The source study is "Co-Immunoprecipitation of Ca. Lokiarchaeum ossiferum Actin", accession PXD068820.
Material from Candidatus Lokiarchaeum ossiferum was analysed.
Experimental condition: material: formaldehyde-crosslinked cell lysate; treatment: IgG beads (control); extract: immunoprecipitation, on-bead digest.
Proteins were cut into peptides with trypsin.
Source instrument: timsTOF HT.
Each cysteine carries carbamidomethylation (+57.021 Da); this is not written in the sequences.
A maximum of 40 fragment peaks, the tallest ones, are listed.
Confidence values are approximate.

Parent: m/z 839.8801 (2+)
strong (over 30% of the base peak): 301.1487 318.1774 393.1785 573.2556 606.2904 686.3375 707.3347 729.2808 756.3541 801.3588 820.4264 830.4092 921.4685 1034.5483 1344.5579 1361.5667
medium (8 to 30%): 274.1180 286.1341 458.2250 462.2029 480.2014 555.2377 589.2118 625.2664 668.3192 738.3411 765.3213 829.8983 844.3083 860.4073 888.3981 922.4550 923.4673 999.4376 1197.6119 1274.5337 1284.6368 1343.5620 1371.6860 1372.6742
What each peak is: 286.1341 is b3 | 318.1774 is y2 | 458.2250 is b5 | 555.2377 is b6-H2O | 573.2556 is b6 | 668.3192 is b7-H2O | 686.3375 is b7 | 801.3588 is b8 | 888.3981 is b9 | 999.4376 is b10-H2O | 1274.5337 is b12 | 1343.5620 is b13-H2O | 1344.5579 is b13-NH3 | 1361.5667 is b13
Matches:
* GIDATDLDSEQESWL - 99%
Modified residues: none
Intensity explained: 34%
Bond coverage: 8 of 14
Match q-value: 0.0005
Source protein: Response regulator (NEF87_001210, A0ABY6HN35)
Location: 138-152